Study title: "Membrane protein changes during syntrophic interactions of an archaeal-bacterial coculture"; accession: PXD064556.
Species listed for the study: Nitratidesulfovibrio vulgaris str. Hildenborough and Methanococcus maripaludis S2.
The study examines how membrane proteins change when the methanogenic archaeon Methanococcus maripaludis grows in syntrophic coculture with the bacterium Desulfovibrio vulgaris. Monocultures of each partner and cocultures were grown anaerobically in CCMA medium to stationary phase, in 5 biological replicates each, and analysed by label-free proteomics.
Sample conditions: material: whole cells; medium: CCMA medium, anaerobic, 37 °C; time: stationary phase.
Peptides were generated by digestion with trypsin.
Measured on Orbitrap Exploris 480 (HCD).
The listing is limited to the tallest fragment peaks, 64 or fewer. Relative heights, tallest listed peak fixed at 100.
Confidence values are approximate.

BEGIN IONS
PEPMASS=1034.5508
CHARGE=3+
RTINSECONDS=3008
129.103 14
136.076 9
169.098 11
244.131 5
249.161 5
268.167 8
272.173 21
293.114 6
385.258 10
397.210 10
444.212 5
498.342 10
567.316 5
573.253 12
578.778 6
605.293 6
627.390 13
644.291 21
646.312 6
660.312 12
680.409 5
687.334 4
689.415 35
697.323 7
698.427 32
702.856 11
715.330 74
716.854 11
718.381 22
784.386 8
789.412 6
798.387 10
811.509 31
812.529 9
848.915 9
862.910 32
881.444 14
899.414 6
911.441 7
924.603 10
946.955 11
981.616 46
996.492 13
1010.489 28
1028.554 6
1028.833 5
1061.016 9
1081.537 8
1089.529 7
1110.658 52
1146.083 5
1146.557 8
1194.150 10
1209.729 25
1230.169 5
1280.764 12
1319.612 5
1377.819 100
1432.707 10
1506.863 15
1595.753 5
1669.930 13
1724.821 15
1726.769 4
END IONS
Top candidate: KDEAEAAPSKEYIYEPAVEGLLAELLPR (99%)
Mods: none
Molecular formula: C140H221N33O46
Theoretical neutral mass: 3100.5968 Da
Explained intensity: 88%
Bond coverage: 22 of 27
Taxon: Nitratidesulfovibrio vulgaris
Explained peaks: y2 at 272.173; y3 at 385.258; y4 at 498.342; y5 at 627.390; y6 at 698.427; y7 at 811.509; y8 at 924.603; y9 at 981.616; y10 at 1110.658; y11 at 1209.729; y12 at 1280.764; y13 at 1377.819; y13^2 at 689.415; y14 at 1506.863; y15 at 1669.930; y21^2 at 1194.150; b2 at 244.131; b4 at 444.212; b5 at 573.253; b6 at 644.291; b7 at 715.330; b9 at 899.414; b11^2 at 578.778; b12 at 1319.612; b12^2 at 660.312; b13 at 1432.707; b13^2 at 716.854; b14 at 1595.753; b14^2 at 798.387; b15 at 1724.821; b15^2 at 862.910; b16^2 at 911.441; b17^2 at 946.955; b18^2 at 996.492; b19^2 at 1061.016; b20^2 at 1089.529; y6-18 at 680.409; b7-18 at 697.323; b10-17 at 1010.489; a7 at 687.334; precursor-18^3 at 1028.554; internal AP at 169.098; internal PAV at 268.167; internal EY at 293.114; internal EPAV at 397.210; internal PAVEGL at 567.316; internal PSKEY at 605.293; internal PSKEYI at 718.381; immonium Y at 136.076